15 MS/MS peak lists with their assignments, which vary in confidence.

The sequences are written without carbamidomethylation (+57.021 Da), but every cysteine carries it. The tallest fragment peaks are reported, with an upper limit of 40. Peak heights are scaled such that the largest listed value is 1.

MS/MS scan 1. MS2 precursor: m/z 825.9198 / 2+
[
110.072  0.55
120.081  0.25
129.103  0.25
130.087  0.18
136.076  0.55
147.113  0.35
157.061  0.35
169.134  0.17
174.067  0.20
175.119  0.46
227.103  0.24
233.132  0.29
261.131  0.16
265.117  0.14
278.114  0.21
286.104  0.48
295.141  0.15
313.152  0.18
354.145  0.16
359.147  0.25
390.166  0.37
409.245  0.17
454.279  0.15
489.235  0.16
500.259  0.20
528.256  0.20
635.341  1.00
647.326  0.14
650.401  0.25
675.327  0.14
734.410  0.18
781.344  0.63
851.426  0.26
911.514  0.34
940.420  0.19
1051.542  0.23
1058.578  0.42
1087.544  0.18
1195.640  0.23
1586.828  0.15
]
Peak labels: no assignments
Leading candidate: unidentified
Precursor neutral mass: 1649.825 Da

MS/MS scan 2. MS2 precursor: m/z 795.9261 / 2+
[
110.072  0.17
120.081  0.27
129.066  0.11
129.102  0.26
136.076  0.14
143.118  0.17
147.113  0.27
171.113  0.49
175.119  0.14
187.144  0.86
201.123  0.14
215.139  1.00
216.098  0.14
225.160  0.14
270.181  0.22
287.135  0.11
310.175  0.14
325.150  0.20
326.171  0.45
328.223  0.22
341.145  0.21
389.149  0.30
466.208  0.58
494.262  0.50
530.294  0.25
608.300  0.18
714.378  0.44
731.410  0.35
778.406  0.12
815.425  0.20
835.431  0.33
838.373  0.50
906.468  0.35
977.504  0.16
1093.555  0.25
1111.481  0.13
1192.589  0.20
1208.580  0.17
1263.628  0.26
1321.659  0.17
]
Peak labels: [(215.139, "b(2)"), (187.144, "a(2)"), (494.262, "y(4)"), (171.113, "int GL"), (906.468, "y(9)"), (835.431, "y(8)"), (147.113, "y(1)"), (1263.628, "y(13)"), (129.102, "y(1)-H2O"), (328.223, "b(3)"), (1192.589, "y(12)"), (608.300, "y(5)"), (143.118, "int GL-CO"), (977.504, "y(10)"), (310.175, "y(2)"), (136.076, "imm Y"), (216.098, "int TN"), (778.406, "y(7)"), (129.066, "int AG"), (287.135, "int ATN")]
Leading candidate: TLIATNAAGGLNP[Oxidation]AYK
Assignment confidence: more likely than not
Precursor neutral mass: 1589.838 Da

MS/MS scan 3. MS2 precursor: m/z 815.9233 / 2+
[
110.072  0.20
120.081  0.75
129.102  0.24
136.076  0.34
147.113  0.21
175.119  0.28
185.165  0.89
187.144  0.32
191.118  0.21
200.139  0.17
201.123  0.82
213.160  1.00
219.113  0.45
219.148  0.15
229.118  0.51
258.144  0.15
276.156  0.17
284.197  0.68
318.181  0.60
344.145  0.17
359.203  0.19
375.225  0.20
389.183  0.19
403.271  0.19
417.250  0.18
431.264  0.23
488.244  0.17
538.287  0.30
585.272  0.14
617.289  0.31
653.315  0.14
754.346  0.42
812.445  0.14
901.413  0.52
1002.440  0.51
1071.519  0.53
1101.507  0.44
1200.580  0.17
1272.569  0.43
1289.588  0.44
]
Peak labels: [(213.160, "b(2)"), (185.165, "a(2)"), (201.123, "int VE-CO"), (120.081, "imm F"), (284.197, "b(3)"), (318.181, "int VAF"), (229.118, "int VE"), (1002.440, "y(8)"), (219.113, "int AF"), (1101.507, "y(9)"), (136.076, "imm Y"), (538.287, "y(4)"), (129.102, "y(1)-H2O"), (431.264, "b(4)"), (147.113, "y(1)"), (191.118, "int AF-CO"), (375.225, "y(3)"), (403.271, "a(4)"), (417.250, "int VAFV"), (276.156, "y(2)"), (1200.580, "y(10)"), (258.144, "y(2)-H2O"), (653.315, "y(5)")]
Leading candidate: LVAFVVGEYDYVEK
Assignment confidence: almost certain
Intensity explained: 66%
Precursor neutral mass: 1629.832 Da
Cleavage: one end was not made by the enzyme
Stretches of unproven order: L1-V2, G7-Y9

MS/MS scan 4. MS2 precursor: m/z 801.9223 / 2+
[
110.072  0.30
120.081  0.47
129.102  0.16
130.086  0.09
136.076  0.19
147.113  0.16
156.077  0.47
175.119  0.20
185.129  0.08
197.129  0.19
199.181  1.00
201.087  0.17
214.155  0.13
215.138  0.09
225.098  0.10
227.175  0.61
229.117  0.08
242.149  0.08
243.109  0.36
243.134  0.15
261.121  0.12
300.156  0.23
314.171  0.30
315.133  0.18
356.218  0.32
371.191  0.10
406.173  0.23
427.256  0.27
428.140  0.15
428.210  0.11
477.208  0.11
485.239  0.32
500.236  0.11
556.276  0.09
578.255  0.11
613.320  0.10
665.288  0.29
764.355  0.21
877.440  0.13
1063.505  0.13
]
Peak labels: [(199.181, "a(2)"), (227.175, "b(2)"), (156.077, "y(1)"), (243.109, "y(2)"), (356.218, "b(3)"), (110.072, "imm H"), (314.171, "int IEA"), (665.288, "y(6)"), (427.256, "b(4)"), (300.156, "int AID"), (406.173, "y(3)"), (764.355, "y(7)"), (136.076, "imm Y"), (201.087, "int EA"), (243.134, "int IE"), (1063.505, "y(10)"), (877.440, "y(8)"), (578.255, "y(5)"), (477.208, "y(4)"), (225.098, "y(2)-H2O"), (371.191, "int AIDA"), (215.138, "int IE-CO"), (229.117, "int ID"), (185.129, "int AI")]
Leading candidate: IIEAIDAIVSTAYSH
Assignment confidence: almost certain
Intensity explained: 69%
Precursor neutral mass: 1601.830 Da
Cleavage: one end was not made by the enzyme
Stretches of unproven order: D6-A7

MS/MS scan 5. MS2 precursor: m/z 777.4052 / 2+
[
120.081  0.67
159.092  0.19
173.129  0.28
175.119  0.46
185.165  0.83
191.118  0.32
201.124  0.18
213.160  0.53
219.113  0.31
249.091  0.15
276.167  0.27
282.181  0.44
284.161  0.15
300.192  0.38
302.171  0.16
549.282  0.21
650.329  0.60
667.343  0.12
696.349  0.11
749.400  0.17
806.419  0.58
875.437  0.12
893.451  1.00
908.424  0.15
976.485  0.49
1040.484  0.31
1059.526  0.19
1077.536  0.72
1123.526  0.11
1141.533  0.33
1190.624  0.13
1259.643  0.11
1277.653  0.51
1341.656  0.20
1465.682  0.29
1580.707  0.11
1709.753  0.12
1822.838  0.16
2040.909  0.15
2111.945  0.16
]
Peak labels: [(893.451, "y(8)"), (185.165, "a(2)"), (1077.536, "y(10)-CH4SO"), (650.329, "y(5)"), (806.419, "y(7)"), (213.160, "b(2)"), (1277.653, "y(12)-CH4SO"), (976.485, "y(9)-CH4SO"), (175.119, "y(1)"), (282.181, "b(3)-H2O"), (300.192, "b(3)"), (1141.533, "y(10)"), (1040.484, "y(9)"), (173.129, "int SL-CO"), (549.282, "y(4)"), (1341.656, "y(12)"), (201.124, "int SL"), (749.400, "y(6)"), (302.171, "int SLT"), (249.091, "int TM[Oxidation]"), (284.161, "int SLT-H2O"), (1190.624, "y(11)-CH4SO"), (875.437, "y(8)-H2O"), (1123.526, "y(10)-H2O")]
Leading candidate: LVSLTM[Oxidation]SGVTTCLR
Assignment confidence: almost certain
Intensity explained: 73%
Precursor neutral mass: 1552.796 Da
Cleavage: one end was not made by the enzyme
Stretches of unproven order: L1-V2, T11-L13

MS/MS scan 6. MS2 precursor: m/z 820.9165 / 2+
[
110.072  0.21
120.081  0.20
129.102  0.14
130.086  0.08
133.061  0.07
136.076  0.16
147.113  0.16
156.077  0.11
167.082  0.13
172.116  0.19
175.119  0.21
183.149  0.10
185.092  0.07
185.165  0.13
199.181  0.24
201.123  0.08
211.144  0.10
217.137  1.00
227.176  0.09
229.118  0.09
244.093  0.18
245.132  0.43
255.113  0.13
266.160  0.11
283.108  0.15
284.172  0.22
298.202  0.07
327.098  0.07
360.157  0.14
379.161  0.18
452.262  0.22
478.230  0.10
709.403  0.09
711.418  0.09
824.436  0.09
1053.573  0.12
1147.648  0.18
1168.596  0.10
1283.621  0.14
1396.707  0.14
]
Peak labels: [(217.137, "a(2)"), (245.132, "b(2)"), (199.181, "int IL-CO"), (284.172, "y(2)"), (110.072, "imm H"), (147.113, "y(1)"), (1283.621, "y(12)"), (1396.707, "y(13)"), (129.102, "y(1)-H2O"), (1053.573, "y(10)"), (266.160, "y(2)-H2O"), (1168.596, "y(11)"), (227.176, "int IL"), (229.118, "int LD"), (711.418, "y(6)"), (201.123, "int LD-CO"), (130.086, "y(1)-NH3")]
Leading candidate: MILDDGGDLTNLVHK
Assignment confidence: almost certain
Intensity explained: 53%
Precursor neutral mass: 1639.818 Da
Cleavage: one end was not made by the enzyme
Stretches of unproven order: M1-I2, G6-L9, T10-V13

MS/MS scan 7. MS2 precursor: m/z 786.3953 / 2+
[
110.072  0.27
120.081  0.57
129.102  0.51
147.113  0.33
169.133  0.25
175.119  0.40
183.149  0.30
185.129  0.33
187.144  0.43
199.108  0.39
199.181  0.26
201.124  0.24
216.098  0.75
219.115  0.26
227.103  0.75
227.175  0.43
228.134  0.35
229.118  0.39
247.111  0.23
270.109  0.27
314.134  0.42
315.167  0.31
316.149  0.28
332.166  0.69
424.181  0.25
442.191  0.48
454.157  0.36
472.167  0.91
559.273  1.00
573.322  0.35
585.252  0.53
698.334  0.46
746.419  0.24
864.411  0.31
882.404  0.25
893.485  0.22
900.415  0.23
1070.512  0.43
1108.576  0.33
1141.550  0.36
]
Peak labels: [(559.273, "y(5)"), (472.167, "b(5)"), (585.252, "b(6)"), (442.191, "int PESQ"), (698.334, "b(7)"), (314.134, "int PES"), (229.118, "y(2)-NH3"), (454.157, "b(5)-H2O"), (228.134, "y(2)-H2O"), (315.167, "y(3)-H2O"), (316.149, "y(3)-NH3"), (270.109, "b(3)")]
Leading candidate: PGDSDIITTLPESQV
Assignment confidence: highly likely
Intensity explained: 36%
Precursor neutral mass: 1570.776 Da
Cleavage: one end was not made by the enzyme
Stretches of unproven order: P1-D3, S4-D5, T8-L10, P11-V15

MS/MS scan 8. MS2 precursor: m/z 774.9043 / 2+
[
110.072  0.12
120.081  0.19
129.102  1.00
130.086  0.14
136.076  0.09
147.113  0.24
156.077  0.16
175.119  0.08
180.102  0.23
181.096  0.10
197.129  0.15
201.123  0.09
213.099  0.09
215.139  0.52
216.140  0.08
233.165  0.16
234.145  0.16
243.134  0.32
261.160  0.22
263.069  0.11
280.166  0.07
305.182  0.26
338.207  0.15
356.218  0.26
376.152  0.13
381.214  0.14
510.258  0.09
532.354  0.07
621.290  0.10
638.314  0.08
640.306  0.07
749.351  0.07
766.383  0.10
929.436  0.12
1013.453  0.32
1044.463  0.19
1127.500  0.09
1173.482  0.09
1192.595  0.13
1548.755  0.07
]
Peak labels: [(156.077, "y(1)"), (1192.595, "y(11)"), (110.072, "imm H"), (766.383, "precursor-NH3++"), (201.123, "a(2)"), (213.099, "y(2)"), (640.306, "y(6)")]
Leading candidate: DLKPENVLLDAQGH
Assignment confidence: more likely than not
Precursor neutral mass: 1547.794 Da

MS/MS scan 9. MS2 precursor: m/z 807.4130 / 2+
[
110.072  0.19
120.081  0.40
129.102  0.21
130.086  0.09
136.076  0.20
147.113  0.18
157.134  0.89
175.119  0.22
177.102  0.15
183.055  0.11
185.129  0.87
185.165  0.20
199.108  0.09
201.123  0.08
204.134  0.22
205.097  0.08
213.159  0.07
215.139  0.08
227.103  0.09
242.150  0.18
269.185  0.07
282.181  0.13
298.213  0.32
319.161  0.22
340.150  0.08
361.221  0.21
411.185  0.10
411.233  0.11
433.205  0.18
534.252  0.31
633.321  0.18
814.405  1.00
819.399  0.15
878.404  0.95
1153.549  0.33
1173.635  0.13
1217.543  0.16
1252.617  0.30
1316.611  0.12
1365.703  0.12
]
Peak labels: [(814.405, "y(8)-CH4SO"), (878.404, "y(8)"), (157.134, "a(2)"), (185.129, "b(2)"), (1153.549, "y(11)-CH4SO"), (298.213, "b(3)"), (1252.617, "y(12)-CH4SO"), (175.119, "y(1)"), (361.221, "y(3)"), (1217.543, "y(11)"), (1316.611, "y(12)"), (1365.703, "y(13)-CH4SO"), (340.150, "int D[Dehydrated]LE")]
Leading candidate: AILVD[Dehydrated]LEPGTM[Oxidation]DSVR
Assignment confidence: less likely
Other candidates: AILVD[Dehydrated]LEP[Oxidation]GTMDSVR [less likely]; AILVDLE[Dehydrated]PGTM[Oxidation]DSVR [less likely]
The fragments leave the site open.
Precursor neutral mass: 1612.811 Da

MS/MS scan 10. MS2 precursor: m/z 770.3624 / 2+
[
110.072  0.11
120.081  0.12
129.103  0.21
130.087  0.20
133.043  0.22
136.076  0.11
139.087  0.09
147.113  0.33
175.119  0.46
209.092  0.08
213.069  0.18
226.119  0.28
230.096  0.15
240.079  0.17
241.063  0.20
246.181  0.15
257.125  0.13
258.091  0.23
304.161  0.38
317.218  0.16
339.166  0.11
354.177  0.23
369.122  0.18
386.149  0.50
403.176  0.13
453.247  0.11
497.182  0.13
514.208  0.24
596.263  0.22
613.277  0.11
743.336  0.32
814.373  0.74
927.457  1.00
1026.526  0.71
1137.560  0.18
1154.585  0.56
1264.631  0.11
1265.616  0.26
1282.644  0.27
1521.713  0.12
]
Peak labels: [(927.457, "y(7)"), (814.373, "y(6)"), (1026.526, "y(8)"), (1154.585, "y(9)"), (386.149, "b(3)"), (175.119, "y(1)"), (304.161, "y(2)"), (743.336, "y(5)"), (226.119, "int PQ"), (1282.644, "y(10)"), (1265.616, "y(10)-NH3"), (514.208, "b(4)"), (258.091, "b(2)"), (354.177, "int PQQ"), (133.043, "a(1)"), (596.263, "y(4)"), (369.122, "b(3)-NH3"), (1137.560, "y(9)-NH3"), (240.079, "b(2)-H2O"), (230.096, "a(2)"), (497.182, "b(4)-NH3"), (257.125, "int QQ"), (120.081, "imm F"), (453.247, "int PQQV"), (1264.631, "y(10)-H2O"), (136.076, "imm Y"), (613.277, "b(5)")]
Leading candidate: CPQQVIAFYEER
Assignment confidence: highly likely
Intensity explained: 80%
Precursor neutral mass: 1538.710 Da
Stretches of unproven order: C1-P2, Y9-E10

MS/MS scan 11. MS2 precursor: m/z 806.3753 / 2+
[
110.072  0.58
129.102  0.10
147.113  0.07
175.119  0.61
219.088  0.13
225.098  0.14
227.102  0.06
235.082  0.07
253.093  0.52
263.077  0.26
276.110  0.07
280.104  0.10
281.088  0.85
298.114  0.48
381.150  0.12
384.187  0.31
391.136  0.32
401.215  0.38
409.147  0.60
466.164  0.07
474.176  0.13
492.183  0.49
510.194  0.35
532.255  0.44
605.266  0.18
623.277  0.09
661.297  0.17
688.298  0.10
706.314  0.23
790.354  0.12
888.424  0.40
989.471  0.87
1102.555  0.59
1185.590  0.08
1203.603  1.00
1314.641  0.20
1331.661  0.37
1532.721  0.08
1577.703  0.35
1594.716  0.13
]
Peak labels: [(1203.603, "y(10)"), (989.471, "y(8)"), (281.088, "b(2)"), (175.119, "y(1)"), (409.147, "b(3)"), (1102.555, "y(9)"), (110.072, "imm H"), (253.093, "a(2)"), (492.183, "b(4)-H2O"), (532.255, "y(4)"), (888.424, "y(7)"), (401.215, "y(3)"), (1331.661, "y(11)"), (510.194, "b(4)"), (391.136, "b(3)-H2O"), (384.187, "y(3)-NH3"), (263.077, "b(2)-H2O"), (706.314, "b(6)-H2O"), (1314.641, "y(11)-NH3"), (605.266, "b(5)-H2O"), (661.297, "y(5)"), (381.150, "a(3)"), (623.277, "b(5)"), (1185.590, "y(10)-H2O"), (227.102, "int PE")]
Leading candidate: [Formyl]-DHQTLTVQEMPER
Assignment confidence: highly likely
Intensity explained: 83%
Precursor neutral mass: 1610.736 Da
Stretches of unproven order: D1-H2, V7-Q8, P11-E12

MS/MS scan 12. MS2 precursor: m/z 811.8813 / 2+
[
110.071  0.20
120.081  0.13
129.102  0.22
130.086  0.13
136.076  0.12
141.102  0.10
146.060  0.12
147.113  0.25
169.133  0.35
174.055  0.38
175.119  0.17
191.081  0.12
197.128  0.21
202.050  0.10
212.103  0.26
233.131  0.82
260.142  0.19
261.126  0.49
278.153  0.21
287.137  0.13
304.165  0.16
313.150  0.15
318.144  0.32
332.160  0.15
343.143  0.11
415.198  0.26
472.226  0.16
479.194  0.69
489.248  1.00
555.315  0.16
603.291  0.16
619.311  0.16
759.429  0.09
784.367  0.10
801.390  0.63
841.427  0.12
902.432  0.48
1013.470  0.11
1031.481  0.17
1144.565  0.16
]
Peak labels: [(489.248, "y(4)"), (233.131, "a(2)"), (479.194, "b(3)"), (801.390, "y(7)"), (261.126, "b(2)"), (902.432, "y(8)"), (415.198, "b(3)-CH4SO"), (212.103, "int NP"), (147.113, "y(1)"), (129.102, "y(1)-H2O"), (197.128, "b(2)-CH4SO"), (278.153, "y(2)"), (260.142, "y(2)-H2O"), (1031.481, "y(9)"), (603.291, "y(5)"), (304.165, "int LW[Dioxidation]-CO"), (472.226, "y(4)-NH3"), (1144.565, "y(10)"), (313.150, "int PTN"), (332.160, "int LW[Dioxidation]"), (130.086, "y(1)-NH3"), (1013.470, "y(9)-H2O"), (343.143, "int PNM"), (784.367, "y(7)-NH3")]
Leading candidate: M[Oxidation]LW[Dioxidation]LETPTNPNMK
Assignment confidence: highly likely
Intensity explained: 72%
Protein: cystathionine gamma-lyase (LOC118272150, A0A2H1VG61)
Residues: 148-160
Precursor neutral mass: 1621.748 Da
Stretches of unproven order: M1-L2, P7-T8, P10-N11

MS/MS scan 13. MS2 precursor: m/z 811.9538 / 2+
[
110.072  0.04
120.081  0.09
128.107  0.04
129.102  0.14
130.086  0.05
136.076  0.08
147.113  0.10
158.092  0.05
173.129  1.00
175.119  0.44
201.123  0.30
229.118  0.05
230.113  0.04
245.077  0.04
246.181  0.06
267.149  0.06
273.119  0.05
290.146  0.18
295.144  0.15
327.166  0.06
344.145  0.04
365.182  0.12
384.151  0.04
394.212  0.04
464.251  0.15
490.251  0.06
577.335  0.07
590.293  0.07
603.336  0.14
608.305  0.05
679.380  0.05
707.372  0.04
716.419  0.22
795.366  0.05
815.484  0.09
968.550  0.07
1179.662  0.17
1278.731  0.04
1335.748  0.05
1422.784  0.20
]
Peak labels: [(173.129, "a(2)"), (201.123, "b(2)"), (716.419, "y(6)"), (1422.784, "y(14)"), (1179.662, "y(11)"), (129.102, "y(1)-H2O"), (603.336, "y(5)"), (365.182, "int N[Ammonia-loss]GPL"), (147.113, "y(1)"), (815.484, "y(7)"), (246.181, "y(2)"), (490.251, "y(4)"), (327.166, "b(4)-H2O"), (1335.748, "y(13)"), (229.118, "int LD"), (130.086, "y(1)-NH3"), (1278.731, "y(12)"), (245.077, "int DE"), (344.145, "int DEV")]
Leading candidate: TVSGVN[Ammonia-loss]GPLVILDEVK
Assignment confidence: more likely than not
Precursor neutral mass: 1621.893 Da

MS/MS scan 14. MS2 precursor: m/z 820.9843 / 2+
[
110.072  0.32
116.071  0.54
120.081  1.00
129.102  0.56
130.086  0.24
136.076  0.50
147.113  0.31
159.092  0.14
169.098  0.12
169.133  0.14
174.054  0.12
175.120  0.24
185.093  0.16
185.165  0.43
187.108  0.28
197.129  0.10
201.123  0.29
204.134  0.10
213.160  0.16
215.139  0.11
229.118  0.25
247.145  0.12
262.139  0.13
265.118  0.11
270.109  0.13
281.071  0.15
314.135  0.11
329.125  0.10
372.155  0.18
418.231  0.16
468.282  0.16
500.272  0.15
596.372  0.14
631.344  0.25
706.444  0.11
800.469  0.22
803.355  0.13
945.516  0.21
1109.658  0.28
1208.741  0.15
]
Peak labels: [(120.081, "imm F"), (116.071, "y(1)"), (201.123, "a(2)"), (1109.658, "b(11)"), (187.108, "y(2)"), (229.118, "b(2)"), (468.282, "int PGTIV"), (500.272, "b(5)"), (169.098, "y(2)-H2O")]
Leading candidate: VETGILKPGTIVVFAP
Assignment confidence: highly likely
Intensity explained: 34%
Precursor neutral mass: 1639.954 Da
Cleavage: one end was not made by the enzyme
Stretches of unproven order: V1-E2, T3-I5, L6-I11, V12-F14

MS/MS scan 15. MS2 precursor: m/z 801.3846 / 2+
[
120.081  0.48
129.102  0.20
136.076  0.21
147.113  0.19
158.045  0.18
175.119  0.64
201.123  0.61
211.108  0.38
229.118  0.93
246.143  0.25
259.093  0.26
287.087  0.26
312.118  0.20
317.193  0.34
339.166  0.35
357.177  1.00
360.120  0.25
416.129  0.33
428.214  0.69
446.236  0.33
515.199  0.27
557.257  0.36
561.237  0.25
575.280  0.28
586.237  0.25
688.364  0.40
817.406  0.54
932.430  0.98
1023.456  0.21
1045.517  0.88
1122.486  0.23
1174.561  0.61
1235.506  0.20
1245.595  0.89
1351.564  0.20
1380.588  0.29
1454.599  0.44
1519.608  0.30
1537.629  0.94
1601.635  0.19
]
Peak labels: [(357.177, "b(3)"), (932.430, "y(8)"), (229.118, "b(2)"), (1245.595, "y(11)"), (1045.517, "y(9)"), (428.214, "b(4)"), (175.119, "y(1)"), (201.123, "a(2)"), (1174.561, "y(10)"), (817.406, "y(7)"), (688.364, "y(6)"), (211.108, "b(2)-H2O"), (557.257, "b(5)"), (339.166, "b(3)-H2O"), (317.193, "y(3)"), (446.236, "y(4)"), (575.280, "y(5)"), (259.093, "int EE")]
Leading candidate: [Formyl]-SLQAELDELEEAAR
Assignment confidence: highly likely
Intensity explained: 62%
Precursor neutral mass: 1600.755 Da
Stretches of unproven order: S1-L2

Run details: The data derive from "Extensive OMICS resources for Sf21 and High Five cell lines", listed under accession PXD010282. Species in the dataset: Spodoptera frugiperda and Trichoplusia ni. Digest: trypsin. Fragment m/z values are singly charged equivalents where a charge could be assigned, and as recorded otherwise.